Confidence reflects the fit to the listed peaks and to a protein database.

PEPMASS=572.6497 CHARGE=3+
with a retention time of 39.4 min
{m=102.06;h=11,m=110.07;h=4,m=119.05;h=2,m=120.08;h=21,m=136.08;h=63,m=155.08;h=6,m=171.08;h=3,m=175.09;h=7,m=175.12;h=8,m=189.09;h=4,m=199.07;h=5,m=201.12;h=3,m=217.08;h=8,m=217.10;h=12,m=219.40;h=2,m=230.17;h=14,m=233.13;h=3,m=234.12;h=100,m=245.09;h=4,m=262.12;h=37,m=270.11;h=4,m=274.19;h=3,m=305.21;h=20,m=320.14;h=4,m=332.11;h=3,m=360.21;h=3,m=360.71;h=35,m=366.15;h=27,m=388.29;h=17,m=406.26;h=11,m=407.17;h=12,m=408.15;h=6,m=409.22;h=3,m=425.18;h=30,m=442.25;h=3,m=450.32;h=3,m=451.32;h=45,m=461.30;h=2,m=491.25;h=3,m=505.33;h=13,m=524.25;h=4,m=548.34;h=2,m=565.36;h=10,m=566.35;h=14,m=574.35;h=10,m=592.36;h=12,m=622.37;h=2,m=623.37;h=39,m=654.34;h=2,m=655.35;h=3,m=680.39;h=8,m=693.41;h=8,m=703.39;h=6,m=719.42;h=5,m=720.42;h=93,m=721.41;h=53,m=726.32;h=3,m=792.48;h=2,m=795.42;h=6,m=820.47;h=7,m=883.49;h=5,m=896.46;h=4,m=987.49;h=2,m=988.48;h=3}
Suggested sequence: (tmtpro)-TVSEVTDDNK(tmtpro) - almost certain
Backbone bonds with an ion: 9 of 9
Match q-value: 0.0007
Precursor neutral mass: 1714.927 Da
Order taken from the database: none
Ions assigned:
m/z 721.41: b4
m/z 451.32: y1
m/z 305.21: tag ion
m/z 505.33: b2
m/z 592.36: b3
m/z 102.06: E immonium
m/z 406.26: b1
m/z 574.35: b3-H2O
m/z 565.36: y2
m/z 693.41: a4
m/z 680.39: y3
m/z 820.47: b5
m/z 703.39: b4-H2O
m/z 795.42: y4
m/z 896.46: y5
m/z 332.11: int TDD
m/z 548.34: y2-NH3
m/z 792.48: a5

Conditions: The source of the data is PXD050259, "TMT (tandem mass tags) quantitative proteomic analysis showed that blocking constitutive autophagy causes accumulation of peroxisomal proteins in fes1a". Sample organism: Arabidopsis thaliana. Recorded for this sample: material: seedlings; medium: MS solid medium. Proteins were subjected to digestion with trypsin. Acquisition: HCD on Q Exactive HF.